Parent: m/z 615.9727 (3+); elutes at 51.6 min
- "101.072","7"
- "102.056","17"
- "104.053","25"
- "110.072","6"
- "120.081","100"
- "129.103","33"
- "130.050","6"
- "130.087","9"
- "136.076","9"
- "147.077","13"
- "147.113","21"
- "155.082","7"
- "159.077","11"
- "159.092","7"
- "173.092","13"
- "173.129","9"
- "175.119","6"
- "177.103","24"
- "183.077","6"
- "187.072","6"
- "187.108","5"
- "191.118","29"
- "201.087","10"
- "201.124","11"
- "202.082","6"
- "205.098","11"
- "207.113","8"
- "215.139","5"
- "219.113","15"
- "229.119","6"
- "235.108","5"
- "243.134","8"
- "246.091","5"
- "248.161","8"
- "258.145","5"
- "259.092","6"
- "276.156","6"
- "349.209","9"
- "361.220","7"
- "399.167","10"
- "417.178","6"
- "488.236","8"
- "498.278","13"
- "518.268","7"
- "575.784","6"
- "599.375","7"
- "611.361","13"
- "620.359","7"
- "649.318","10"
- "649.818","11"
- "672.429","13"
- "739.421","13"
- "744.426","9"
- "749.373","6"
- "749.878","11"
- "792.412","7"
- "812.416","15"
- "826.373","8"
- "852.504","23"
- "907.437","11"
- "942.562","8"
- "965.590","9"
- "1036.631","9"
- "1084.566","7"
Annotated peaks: y1+ 147.113, y2+ 276.156, y4+ 488.236, y7+ 812.416, y10+ 1084.566, y13++ 749.878, b2+ 219.113, y1-H2O+ 129.103, y1-NH3+ 130.087, y2-H2O+ 258.145, a2+ 191.118, imm(E) 102.056, imm(F) 120.081, imm(W) 159.092
Likeliest peptide: AFEWDLSGKPLNPDEK, 90%
Chemical formula: C84H124N20O27; Precursor mass error: +1.0 ppm; Explained intensity: 38%; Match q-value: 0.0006; Protein match: Myoferlin-like isoform X1 (LOC116291256, A0A6P8HCV5); Residues: 50-65; Measured neutral mass: 1844.896 Da; Residues whose order the peaks leave open: A1-F2, W4-L6, S7-K9, P10-N12, P13-D14
Another precursor seems to contribute: EAFSLFDKDGDGTITTK (3+, m/z 615.64): b2+ 201.087, y2+ 248.161, y3+ 349.209, y6+ 620.359, y8+ 792.412, y9+ 907.437

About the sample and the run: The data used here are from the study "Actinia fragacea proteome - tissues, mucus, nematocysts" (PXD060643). The material is from Actinia fragacea. The sample: extract: SDT buffer protein extract, trypsin digest. Enzymatic digestion was performed using trypsin. Instrument = Q Exactive HF; fragmentation = HCD.